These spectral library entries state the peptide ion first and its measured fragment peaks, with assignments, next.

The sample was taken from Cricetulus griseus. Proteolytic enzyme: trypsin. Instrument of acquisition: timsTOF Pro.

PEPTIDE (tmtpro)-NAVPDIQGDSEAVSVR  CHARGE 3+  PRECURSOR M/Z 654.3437
102.056 10 immonium E
116.052 7
142.098 8
167.087 6
169.072 9
175.110 11
181.075 14
188.110 5
214.092 5
217.083 10
219.136 9
223.068 12
229.127 9
239.143 9
253.241 51
255.246 98
257.202 100
259.262 79
263.278 82
265.280 90
267.290 96
274.199 6
281.148 8
287.208 7
315.182 12
317.225 23
331.164 8
335.141 15
369.176 11
373.210 9
377.166 7
389.152 7
405.313 9
419.256 10 b1+
425.170 9
451.331 6
460.167 12
462.300 15 a2+
490.296 76 b2+
529.201 9
531.328 9 y5+
547.378 7
561.367 31 a3+
572.333 6 b3-NH3+
589.362 42 b3+
627.391 8
662.379 7
671.314 6
683.888 18
707.395 6
747.401 34 y7+
748.392 7
801.430 24 b5+
802.447 6
862.451 9
895.952 6
919.450 42 y9+
983.416 7
1030.481 25 y10-NH3+
1047.516 22 y10+
1205.639 6
1367.756 7
1372.664 8 y13+
1743.905 9
Posterior probability: 0.99